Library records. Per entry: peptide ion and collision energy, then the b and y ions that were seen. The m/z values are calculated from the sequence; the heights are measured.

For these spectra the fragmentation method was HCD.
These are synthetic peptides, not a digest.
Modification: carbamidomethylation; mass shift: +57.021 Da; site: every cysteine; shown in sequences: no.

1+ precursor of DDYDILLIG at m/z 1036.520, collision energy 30
189.1234	4	y2
231.0612	12	b2
394.1245	31	b3
509.1514	100	b4
622.2355	78	b5
735.3196	58	b6
848.4036	16	b7

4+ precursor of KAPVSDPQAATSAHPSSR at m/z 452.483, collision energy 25
200.1394	4	b2
223.6215	3	y4^2
292.1510	5	y5^2
297.1921	1	b3
327.6695	2	y6^2
348.1898	5	b7^2
349.1830	2	y3
371.1855	10	y7^2
396.2605	10	b4
403.8705	91	y12^3
412.2191	6	b8^2
421.7094	33	y8^2
442.2129	3	y13^3
446.2358	41	y4
447.7376	5	b9^2
457.2279	56	y9^2
483.2926	6	b5
492.7465	100	y10^2
536.5972	4	y16^3
556.7758	10	y11^2
583.2947	10	y5
598.3195	77	b6
605.3022	16	y12^2
654.3318	4	y6
695.3723	3	b7
706.3317	2	y14^2
741.3638	6	y7
823.4308	9	b8
842.4115	4	y8
894.4680	1	b9
913.4486	2	y9

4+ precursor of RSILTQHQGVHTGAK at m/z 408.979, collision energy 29
147.1128	35	y1
218.1499	10	y2
244.1404	8	b2
257.1426	15	y5^2
275.1714	26	y3
286.1818	7	b5^2
312.1666	17	y9^3
335.1876	6	y7^2
357.2245	100	b3
376.2191	52	y4
388.5354	5	y11^3
399.2169	5	y8^2
418.7405	13	b7^2
419.8985	12	b11^3
453.5811	9	b12^3
467.7463	53	y9^2
470.3085	72	b4
472.5883	21	b13^3
482.7698	16	b8^2
496.2673	24	b14^3
511.2805	56	b9^2
513.2780	49	y5
560.8147	32	b10^2
571.3562	26	b5
582.2994	12	y11^2
629.3442	7	b11^2
638.8415	4	y12^2
669.3679	25	y7
699.4148	39	b6
797.4265	14	y8
836.4737	7	b7
934.4854	4	y9

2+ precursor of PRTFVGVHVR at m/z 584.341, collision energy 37
175.1190	100	y1
254.1611	28	b2
274.1874	8	y2
447.7509	29	b8^2
535.8145	8	y9^2
567.3362	28	y5
658.3671	12	b6
666.4045	19	y6
757.4355	57	b7
813.4730	28	y7
894.4944	24	b8
914.5207	62	y8
993.5629	10	b9

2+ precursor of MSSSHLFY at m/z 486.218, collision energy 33
182.0812	100	y1
219.0798	37	b2
265.6050	3	b5^2
322.1471	6	b6^2
329.1496	35	y2
442.2336	3	y3
530.2028	55	b5
579.2925	30	y4
643.2868	54	b6
666.3246	13	y5
753.3566	27	y6
790.3552	17	b7
840.3887	94	y7

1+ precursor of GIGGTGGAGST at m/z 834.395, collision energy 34
120.0655	28	y1
171.1128	51	b2
207.0975	72	y2
228.1343	36	b3
264.1190	38	y3
285.1557	46	b4
335.1561	38	y4
386.2034	38	b5
392.1776	51	y5
449.1991	100	y6
500.2463	21	b7
550.2467	44	y7
571.2834	41	b8
607.2682	21	y8
664.2897	46	y9
715.3369	18	b10

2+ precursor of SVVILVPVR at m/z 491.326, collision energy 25
175.1190	2	y1
187.1077	66	b2
286.1761	66	b3
292.2000	1	y5^2
348.7420	5	y6^2
371.2401	31	y3
398.2762	12	y7^2
399.2602	23	b4
470.3085	51	y4
512.3442	7	b5
583.3926	100	y5
696.4767	59	y6
795.5451	40	y7

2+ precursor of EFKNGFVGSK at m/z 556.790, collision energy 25
147.1128	20	y1
234.1448	16	y2
277.1183	13	b2
291.1663	52	y3
390.2347	19	y4
405.2133	4	b3
418.7349	80	y8^2
492.2691	100	y9^2
519.2562	7	b4
537.3031	7	y5
594.3246	48	y6
708.3675	95	y7
723.3461	2	b6
822.4145	4	b7
836.4625	38	y8
879.4359	1	b8
966.4680	5	b9
983.5309	1	y9

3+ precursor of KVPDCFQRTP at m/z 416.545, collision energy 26
116.0706	31	y1
217.1183	6	y2
228.1707	17	b2
251.1426	2	y4^2
300.6441	3	b5^2
324.6768	7	y5^2
325.2234	2	b3
373.2194	37	y3
404.6922	2	y6^2
440.2504	20	b4
501.2780	100	y4
510.7320	19	y8^2
516.2582	6	b8^2
566.7820	3	b9^2
600.2810	29	b5
648.3464	33	y5
747.3494	3	b6
808.3770	2	y6
923.4040	3	y7

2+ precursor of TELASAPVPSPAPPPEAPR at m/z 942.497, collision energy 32
175.1190	3	y1
231.0975	14	b2
272.1717	7	y2
343.2088	8	y3
344.1816	14	b3
415.2187	5	b4
466.2534	10	y9^2
502.2508	3	b5
558.2958	20	y11^2
569.3042	3	y5
573.2878	8	b6
656.3564	5	y13^2
666.3569	8	y6
670.3406	3	b7
691.8750	4	y14^2
763.4097	41	y7
769.4091	1	b8
931.4996	20	y9
1018.5316	4	y10
1115.5844	100	y11
1214.6528	4	y12
1311.7056	94	y13
1382.7427	8	y14
1469.7747	9	y15
1540.8118	2	y16

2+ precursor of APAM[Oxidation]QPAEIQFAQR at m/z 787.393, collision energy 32
169.0972	13	b2
175.1190	4	y1
240.1343	10	b3
303.1775	2	y2
374.2146	5	y3
387.1697	13	b4
515.2283	11	b5
521.2831	6	y4
530.2827	4	y9^2
649.3416	9	y5
667.8297	1	y11^2
751.8746	8	y13^2
762.4257	11	y6
812.3607	1	b8
891.4683	7	y7
962.5054	7	y8
1059.5582	100	y9
1187.6167	15	y10
1334.6521	2	y11
1405.6892	5	y12

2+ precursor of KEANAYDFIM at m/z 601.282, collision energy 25
150.0583	60	y1
263.1424	23	y2
396.6798	8	b7^2
410.2108	1	y3
443.2249	2	b4
470.2140	14	b8^2
514.2620	5	b5
526.7560	5	b9^2
677.3253	6	b6
792.3522	32	b7
939.4207	100	b8
1052.5048	48	b9